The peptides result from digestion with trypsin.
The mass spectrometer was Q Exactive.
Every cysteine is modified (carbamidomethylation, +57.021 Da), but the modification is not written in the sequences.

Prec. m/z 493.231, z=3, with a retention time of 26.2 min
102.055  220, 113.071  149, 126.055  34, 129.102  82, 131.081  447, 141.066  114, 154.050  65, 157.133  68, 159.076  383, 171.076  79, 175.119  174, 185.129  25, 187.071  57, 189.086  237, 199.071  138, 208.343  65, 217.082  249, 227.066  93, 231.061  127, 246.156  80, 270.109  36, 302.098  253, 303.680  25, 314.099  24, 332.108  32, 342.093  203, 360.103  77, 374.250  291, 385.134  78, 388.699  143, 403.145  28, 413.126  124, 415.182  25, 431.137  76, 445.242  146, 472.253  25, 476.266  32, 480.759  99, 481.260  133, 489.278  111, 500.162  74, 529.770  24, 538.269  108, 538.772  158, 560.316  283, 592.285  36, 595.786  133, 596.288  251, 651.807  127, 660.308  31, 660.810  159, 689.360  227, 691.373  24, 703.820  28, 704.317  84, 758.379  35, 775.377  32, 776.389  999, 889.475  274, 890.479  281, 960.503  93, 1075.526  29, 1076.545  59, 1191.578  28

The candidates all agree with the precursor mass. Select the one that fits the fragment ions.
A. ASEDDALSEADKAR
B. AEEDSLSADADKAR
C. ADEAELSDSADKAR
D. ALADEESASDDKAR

Answer: A
Matching b and y ions: 19 for A, 6 for B, 7 for C and 6 for D.

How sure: 99%
Fragment ions: 776.389: y7, 131.081: a2, 159.076: b2, 374.250: y3, 560.316: y5, 890.479: y8 isotope, 889.475: y8, 302.098: int. DDA, 217.082: int. SE, 189.086: int. SE-CO, 689.360: y6, 102.055: imm E, 342.093: int. EDD-H2O, 175.119: y1, 445.242: y8++, 388.699: y7++, 199.071: int. SE-H2O, 595.786: y11++, 231.061: int. DD, 141.066: b2-H2O, 489.278: y4, 538.269: y10++, 480.759: y9++, 960.503: y9, 246.156: y2, 385.134: b4-H2O, 360.103: int. EDD, 431.137: int. EDDA, 500.162: b5-H2O, 157.133: int. AL-CO, 187.071: int. DA, 270.109: b3-H2O, 758.379: y7-H2O, 332.108: int. SED, 660.308: y12++, 1075.526: y10, 403.145: b4, 703.820: y13++, 472.253: y4-NH3, 185.129: int. AL, 415.182: int. DDAL, 314.099: int. SED-H2O